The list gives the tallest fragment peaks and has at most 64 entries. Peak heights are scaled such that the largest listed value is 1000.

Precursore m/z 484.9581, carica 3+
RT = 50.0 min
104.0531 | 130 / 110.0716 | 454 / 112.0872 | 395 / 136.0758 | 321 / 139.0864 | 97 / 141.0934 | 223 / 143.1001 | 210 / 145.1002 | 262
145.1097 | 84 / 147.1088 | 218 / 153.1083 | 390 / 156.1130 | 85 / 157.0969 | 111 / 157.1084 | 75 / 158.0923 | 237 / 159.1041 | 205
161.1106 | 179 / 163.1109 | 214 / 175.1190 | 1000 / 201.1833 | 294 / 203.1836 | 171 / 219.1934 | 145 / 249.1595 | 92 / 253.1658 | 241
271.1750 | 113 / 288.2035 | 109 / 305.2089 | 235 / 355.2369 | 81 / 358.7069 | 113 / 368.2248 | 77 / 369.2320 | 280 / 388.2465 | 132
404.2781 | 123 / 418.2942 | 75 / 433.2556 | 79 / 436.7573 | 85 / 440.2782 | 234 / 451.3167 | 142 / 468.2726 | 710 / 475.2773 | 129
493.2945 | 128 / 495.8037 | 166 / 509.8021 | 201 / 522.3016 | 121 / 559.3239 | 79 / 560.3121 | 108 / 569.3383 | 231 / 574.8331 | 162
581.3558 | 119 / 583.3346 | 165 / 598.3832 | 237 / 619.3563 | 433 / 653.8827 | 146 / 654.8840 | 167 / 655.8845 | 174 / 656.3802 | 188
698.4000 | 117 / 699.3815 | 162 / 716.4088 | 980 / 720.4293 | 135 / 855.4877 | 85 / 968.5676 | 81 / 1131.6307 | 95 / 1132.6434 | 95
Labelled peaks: 175.12 y1 +R; 288.20 y2 +L; 522.30 y4 +SF; 619.36 y5 +P; 716.41 y6 +P; 358.71 y6++; 436.76 y7++ +R; 493.29 y8++ +L; 468.27 b1 +[iTRAQ8plex]-Y; 581.36 b2 +L; 369.23 b3++ +R; 509.80 b6++ +PPS; 583.33 b7++ +F; 157.11 y1-H2O; 158.09 y1-NH3; 271.18 y2-NH3; 698.40 y6-H2O; 699.38 y6-NH3; 855.49 y7-NH3; 968.57 y8-NH3; 720.43 b3-NH3; 574.83 b7-NH3++; 440.28 a1; 112.09 imm R-NH3; 136.08 imm Y; 305.21 whole tag
Best match: [iTRAQ8plex]-YLRPPSFLR [0.99]
Modifications: an iTRAQ 8-plex tag on the N-terminus; Formula: C62[13C]7H109N18[15N]O15; Error: -2.1 ppm; Explained intensity: 52%; Precursor neutral mass: 1451.852 Da

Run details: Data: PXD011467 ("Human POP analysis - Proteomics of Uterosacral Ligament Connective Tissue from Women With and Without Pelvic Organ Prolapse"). Taxonomy: Homo sapiens. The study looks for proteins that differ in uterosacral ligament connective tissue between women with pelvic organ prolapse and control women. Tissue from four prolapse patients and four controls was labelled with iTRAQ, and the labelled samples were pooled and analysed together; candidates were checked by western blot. Sample conditions: material: uterosacral ligament connective tissue. Digestion of the proteins employed trypsin. Instrument: Q Exactive.